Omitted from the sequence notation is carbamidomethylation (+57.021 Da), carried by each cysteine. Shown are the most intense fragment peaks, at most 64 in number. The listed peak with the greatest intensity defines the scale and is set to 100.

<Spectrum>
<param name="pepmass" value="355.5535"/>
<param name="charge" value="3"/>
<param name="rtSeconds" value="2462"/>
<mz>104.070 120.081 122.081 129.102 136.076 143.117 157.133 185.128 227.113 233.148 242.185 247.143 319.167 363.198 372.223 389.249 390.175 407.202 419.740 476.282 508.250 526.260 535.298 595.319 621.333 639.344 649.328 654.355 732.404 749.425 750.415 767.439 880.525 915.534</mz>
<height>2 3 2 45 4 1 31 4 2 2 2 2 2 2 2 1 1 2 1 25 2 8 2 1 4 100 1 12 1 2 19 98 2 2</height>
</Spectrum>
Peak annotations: y2 = 233.148, y3 = 389.249, y4 = 476.282, y5 = 639.344, y6 = 767.439, y7 = 880.525, b2 = 185.128, y3-NH3 = 372.223, y5-H2O = 621.333, y6-H2O = 749.425, y6-NH3 = 750.415, b8-H2O = 915.534, a2 = 157.133, IK internal = 242.185, YSR internal = 407.202, YSRT internal = 508.250, KYSR internal = 535.298, Imm-Y = 136.076
Peptide: IAIKYSRTL - near certain
Modified residues: none
Backbone bonds with an ion: 6 of 8
Precursor neutral mass: 1063.639 Da

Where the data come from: No protease was used to prepare these peptides. The peptides were measured on Orbitrap Fusion Lumos.